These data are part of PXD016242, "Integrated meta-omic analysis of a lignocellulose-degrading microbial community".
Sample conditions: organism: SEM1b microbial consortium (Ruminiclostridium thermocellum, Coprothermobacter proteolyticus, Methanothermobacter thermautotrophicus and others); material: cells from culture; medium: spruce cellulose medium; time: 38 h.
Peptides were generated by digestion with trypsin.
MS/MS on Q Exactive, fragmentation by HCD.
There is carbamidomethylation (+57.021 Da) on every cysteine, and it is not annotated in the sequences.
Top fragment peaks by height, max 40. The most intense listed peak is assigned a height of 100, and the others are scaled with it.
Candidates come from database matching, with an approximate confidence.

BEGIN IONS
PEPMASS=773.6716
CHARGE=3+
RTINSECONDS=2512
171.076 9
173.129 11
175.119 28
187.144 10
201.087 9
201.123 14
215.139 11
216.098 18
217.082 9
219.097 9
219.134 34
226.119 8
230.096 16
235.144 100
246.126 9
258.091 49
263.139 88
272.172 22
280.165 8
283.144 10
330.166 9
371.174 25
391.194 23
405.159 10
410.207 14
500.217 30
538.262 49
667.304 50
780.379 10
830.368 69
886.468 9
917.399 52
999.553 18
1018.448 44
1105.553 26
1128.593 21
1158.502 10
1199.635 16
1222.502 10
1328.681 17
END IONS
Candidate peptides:
#1 YVFPCIESTGM[Oxidation]TSYEFSER | confident
Modified residues: oxidation on M11 | Elemental formula: C102H147N23O35S2 | Monoisotopic mass: 2317.9871 Da | Explained intensity: 71% | Source protein: Aminotransferase (Cthe_0363, A3DCC2) | Protein's organism: Acetivibrio thermocellus | Stretches of unproven order: Y1-V2, P4-I6, E7-T9, G10-M11, S17-E18
Assignments:
- y1, 175.119
- internal-ES, 217.082
- internal-PC-CO, 230.096
- a2, 235.144
- internal-PC, 258.091
- b2, 263.139
- internal-IES, 330.166
- internal-PCI, 371.174
- y3, 391.194
- internal-FPC, 405.159
- b3, 410.207
- internal-PCIE, 500.217
- y4, 538.262
- y5, 667.304
- b6, 780.379
- y6, 830.368
- y7, 917.399
- y8, 1018.448
- y10-CH4SO, 1158.502
- y10, 1222.502